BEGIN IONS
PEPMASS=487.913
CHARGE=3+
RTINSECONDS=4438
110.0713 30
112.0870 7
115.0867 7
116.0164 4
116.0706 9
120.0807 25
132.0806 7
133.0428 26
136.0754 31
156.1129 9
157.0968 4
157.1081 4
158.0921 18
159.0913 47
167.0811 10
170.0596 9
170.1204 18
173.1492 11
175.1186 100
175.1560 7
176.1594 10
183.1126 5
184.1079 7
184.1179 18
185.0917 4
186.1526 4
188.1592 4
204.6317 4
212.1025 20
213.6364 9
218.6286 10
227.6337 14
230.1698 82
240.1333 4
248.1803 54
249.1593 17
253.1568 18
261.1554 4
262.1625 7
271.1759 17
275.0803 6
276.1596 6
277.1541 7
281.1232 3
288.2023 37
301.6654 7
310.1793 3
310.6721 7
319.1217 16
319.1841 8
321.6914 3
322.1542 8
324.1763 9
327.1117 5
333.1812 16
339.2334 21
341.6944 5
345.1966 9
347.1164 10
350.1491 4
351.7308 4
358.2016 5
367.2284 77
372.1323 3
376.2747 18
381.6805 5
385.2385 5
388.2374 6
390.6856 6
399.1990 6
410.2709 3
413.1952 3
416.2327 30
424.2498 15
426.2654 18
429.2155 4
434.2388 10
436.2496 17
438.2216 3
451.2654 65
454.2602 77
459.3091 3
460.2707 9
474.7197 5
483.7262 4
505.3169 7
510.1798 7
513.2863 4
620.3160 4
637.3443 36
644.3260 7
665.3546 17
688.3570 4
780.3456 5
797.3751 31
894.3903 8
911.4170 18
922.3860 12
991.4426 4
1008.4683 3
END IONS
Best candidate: [TMT6plex]-HSPNC[Carbamidomethyl]WYLR
Reliability: 99%
Calculated mass: 1460.7186 Da
Share of listed intensity explained: 69%
Bond coverage: 8 of 8
Source protein: Small ribosomal subunit protein mS27 (Mrps27, Q8BK72)
Position in protein: 97-105
Taxon: Mus musculus
Precursor neutral mass: 1460.717 Da
Assigned peaks: 175.1186 is y1, 288.2023 is y2, 451.2654 is y3, 637.3443 is y4, 797.3751 is y5, 911.4170 is y6, 1008.4683 is y7, 367.2284 is b1, 184.1179 is b1²⁺, 454.2602 is b2, 227.6337 is b2²⁺, 276.1596 is b3²⁺, 665.3546 is b4, 333.1812 is b4²⁺, 413.1952 is b5²⁺, 157.1081 is y1-H2O, 158.0921 is y1-NH3, 271.1759 is y2-NH3, 434.2388 is y3-NH3, 620.3160 is y4-NH3, 780.3456 is y5-NH3, 894.3903 is y6-NH3, 991.4426 is y7-NH3, 436.2496 is b2-H2O, 218.6286 is b2-H2O²⁺, 324.1763 is b4-H2O²⁺, 339.2334 is a1, 426.2654 is a2, 157.0968 is internal-SP-CO, 167.0811 is internal-SP-H2O, 184.1079 is internal-PN-CO, 185.0917 is internal-SP, 212.1025 is internal-PN, 249.1593 is internal-YL-CO, 275.0803 is internal-NC[Carbamidomethyl], 277.1541 is internal-YL, 319.1217 is internal-C[Carbamidomethyl]W-CO, 322.1542 is internal-WY-CO, 347.1164 is internal-C[Carbamidomethyl]W, 350.1491 is internal-WY, 372.1323 is internal-PNC[Carbamidomethyl], 510.1798 is internal-C[Carbamidomethyl]WY, 110.0713 is immonium H, 112.0870 is immonium R-NH3, 133.0428 is immonium C(cam), 136.0754 is immonium Y, 159.0913 is immonium W, 230.1698 is whole tag

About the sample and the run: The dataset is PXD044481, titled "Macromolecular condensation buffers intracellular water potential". Species of origin: Mus musculus. Protein digestion was performed with trypsin. The instrument was Q Exactive, and the fragmentation method was HCD.